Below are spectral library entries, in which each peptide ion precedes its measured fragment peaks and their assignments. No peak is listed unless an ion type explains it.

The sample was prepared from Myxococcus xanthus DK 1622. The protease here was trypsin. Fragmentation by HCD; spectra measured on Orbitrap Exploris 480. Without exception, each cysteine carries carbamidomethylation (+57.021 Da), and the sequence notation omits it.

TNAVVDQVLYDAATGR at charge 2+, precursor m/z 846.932
287.135 100 b3 / 333.189 8 y3 / 343.162 14 internal VDQ / 358.211 12 a4 /
368.197 5 b4-18 / 369.180 8 b4-17 / 386.203 46 b4 / 404.229 8 y4 /
468.249 7 b5-17 / 475.266 21 y5 / 485.268 14 b5 / 590.286 18 y6 /
728.366 8 b7 / 753.353 35 y7 / 810.399 6 b8-17 / 827.428 9 b8 /
838.424 5 parent-17(2+) / 866.437 64 y8 / 965.509 32 y9 / 1076.548 7 y10-17 /
1093.566 21 y10 / 1208.591 83 y11 / 1307.657 97 y12 / 1406.727 21 y13 /
1477.780 9 y14
Confidence in the match: 99%

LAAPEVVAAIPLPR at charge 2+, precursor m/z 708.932
298.138 12 internal APE / 326.171 65 internal PEV / 397.208 11 internal APEV / 425.240 23 internal PEVV /
482.310 65 y4 / 496.273 18 internal PEVVA / 567.315 25 internal PEVVAA / 581.352 78 y11(2+) /
595.404 26 y5 / 680.405 30 b7 / 737.467 100 y7 / 836.535 98 y8 /
935.608 42 y9 / 1064.644 22 y10 / 1161.696 57 y11
Confidence in the match: 99%

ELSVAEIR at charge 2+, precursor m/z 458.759
271.176 7 y2-17 / 288.203 36 y2 / 294.180 2 y5(2+) / 300.155 7 internal VAE /
312.153 15 b3-18 / 328.692 1 y6-18(2+) / 330.165 2 b3 / 387.188 1 internal SVAE /
399.234 3 y3-18 / 411.222 5 b4-18 / 417.246 20 y3 / 470.272 2 y4-18 /
471.258 2 y4-17 / 482.259 2 b5-18 / 488.283 100 y4 / 587.351 25 y5 /
656.369 3 y6-18 / 674.383 97 y6 / 787.473 5 y7
Confidence in the match: 99%